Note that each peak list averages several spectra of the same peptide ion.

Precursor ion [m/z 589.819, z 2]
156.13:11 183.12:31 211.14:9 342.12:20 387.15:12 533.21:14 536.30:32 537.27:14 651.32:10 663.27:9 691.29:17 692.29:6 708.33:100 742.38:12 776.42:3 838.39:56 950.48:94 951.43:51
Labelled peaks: 536.30 = y4 | 651.32 = y5 | 708.33 = y6 | 950.48 = y8 | 342.12 = b3 | 691.29 = y6-17 | 211.14 = b2-18 | 537.27 = y4+i | 692.29 = y6-17+i | 951.43 = y8+i
Best candidate: DLLEGDLYLK
Estimated confidence: 99%
Explained intensity: 71%
Backbone bonds with an ion: 5 of 9
Organism: Zea mays
Order taken from the database: D1-L2, L7-K10

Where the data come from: Organism: Zea mays. Ion dissociation was performed by HCD. Expect fragment mass errors of up to 0.5 m/z.